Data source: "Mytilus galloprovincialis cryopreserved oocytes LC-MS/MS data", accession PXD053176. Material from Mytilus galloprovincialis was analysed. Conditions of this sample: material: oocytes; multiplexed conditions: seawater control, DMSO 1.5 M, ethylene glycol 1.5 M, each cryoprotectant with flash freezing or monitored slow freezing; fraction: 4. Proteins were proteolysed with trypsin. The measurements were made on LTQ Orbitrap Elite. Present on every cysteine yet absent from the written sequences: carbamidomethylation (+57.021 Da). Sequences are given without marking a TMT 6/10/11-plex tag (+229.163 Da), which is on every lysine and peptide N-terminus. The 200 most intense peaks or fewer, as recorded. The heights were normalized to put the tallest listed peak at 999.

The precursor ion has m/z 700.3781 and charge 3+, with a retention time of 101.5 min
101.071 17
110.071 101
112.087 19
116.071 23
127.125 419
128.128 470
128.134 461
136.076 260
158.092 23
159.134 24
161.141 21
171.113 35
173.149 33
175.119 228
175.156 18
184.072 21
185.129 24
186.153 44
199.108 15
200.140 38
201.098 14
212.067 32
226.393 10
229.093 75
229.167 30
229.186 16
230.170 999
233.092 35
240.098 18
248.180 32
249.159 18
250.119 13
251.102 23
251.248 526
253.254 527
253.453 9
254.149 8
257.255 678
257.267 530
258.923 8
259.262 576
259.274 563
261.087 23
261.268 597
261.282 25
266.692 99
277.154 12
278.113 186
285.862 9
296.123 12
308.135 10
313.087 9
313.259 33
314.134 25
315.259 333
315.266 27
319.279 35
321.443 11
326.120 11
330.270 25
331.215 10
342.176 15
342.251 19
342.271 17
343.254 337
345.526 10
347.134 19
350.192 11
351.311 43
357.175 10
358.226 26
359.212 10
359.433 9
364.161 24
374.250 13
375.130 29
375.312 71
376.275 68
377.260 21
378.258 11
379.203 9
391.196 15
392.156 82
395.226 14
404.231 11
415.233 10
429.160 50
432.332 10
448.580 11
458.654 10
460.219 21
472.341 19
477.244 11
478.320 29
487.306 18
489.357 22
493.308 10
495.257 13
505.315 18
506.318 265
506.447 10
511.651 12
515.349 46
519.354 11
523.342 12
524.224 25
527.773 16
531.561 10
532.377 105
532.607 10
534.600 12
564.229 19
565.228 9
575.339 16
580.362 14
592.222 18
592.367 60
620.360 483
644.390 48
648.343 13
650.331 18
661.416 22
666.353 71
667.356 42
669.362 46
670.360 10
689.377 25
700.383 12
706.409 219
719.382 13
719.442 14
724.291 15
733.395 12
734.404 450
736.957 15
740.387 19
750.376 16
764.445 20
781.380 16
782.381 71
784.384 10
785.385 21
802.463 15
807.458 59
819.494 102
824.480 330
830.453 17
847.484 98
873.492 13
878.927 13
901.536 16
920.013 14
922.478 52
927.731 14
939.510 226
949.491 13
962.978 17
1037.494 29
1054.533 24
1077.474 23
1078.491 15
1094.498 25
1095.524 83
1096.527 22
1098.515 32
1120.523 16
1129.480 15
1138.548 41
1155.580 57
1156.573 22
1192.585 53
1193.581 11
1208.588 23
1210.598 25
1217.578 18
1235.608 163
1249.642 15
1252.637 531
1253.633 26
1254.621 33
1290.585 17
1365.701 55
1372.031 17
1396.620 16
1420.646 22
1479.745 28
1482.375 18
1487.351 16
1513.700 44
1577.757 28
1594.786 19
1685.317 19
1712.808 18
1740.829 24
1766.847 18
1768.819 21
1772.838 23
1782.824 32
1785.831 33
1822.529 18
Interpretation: IYNNLPTDDYEKR, 0.99
PTMs: only the fixed ones
Chemical formula: C88[13C]8H149N21[15N]2O29
Calculated mass: 2098.1101 Da
Mass error: +1.1 ppm
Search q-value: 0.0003
From protein: Uncharacterized protein (MGAL_10B003096, A0A8B6DIB6)
Position in protein: 130-142
Order not shown by the fragments: none
Assigned peaks: [(112.087, "Imm-R-NH3"), (127.125, "reporter"), (128.128, "reporter"), (128.134, "reporter"), (136.076, "Imm-Y"), (158.092, "y1-NH3"), (175.119, "y1"), (230.170, "tag ion"), (266.692, "y2++"), (296.123, "internal-PTD-H2O"), (314.134, "internal-PTD"), (315.259, "a1"), (331.215, "y3++"), (342.176, "internal-NNL"), (343.254, "b1"), (392.156, "internal-YNN"), (404.231, "y4-NH3++"), (429.160, "internal-PTDD"), (478.320, "a2"), (506.318, "b2"), (515.349, "y2-NH3"), (527.773, "y6++"), (532.377, "y2"), (592.222, "internal-PTDDY"), (592.367, "a3"), (620.360, "b3"), (644.390, "y3-NH3"), (661.416, "y3"), (706.409, "a4"), (734.404, "b4"), (740.387, "y10++"), (807.458, "y4-NH3"), (819.494, "a5"), (824.480, "y4"), (830.453, "b5-NH3"), (847.484, "b5"), (922.478, "y5-NH3"), (939.510, "y5"), (1054.533, "y6"), (1138.548, "y7-NH3"), (1155.580, "y7"), (1156.573, "y7 isotope"), (1235.608, "y8-NH3"), (1252.637, "y8"), (1253.633, "y8 isotope")]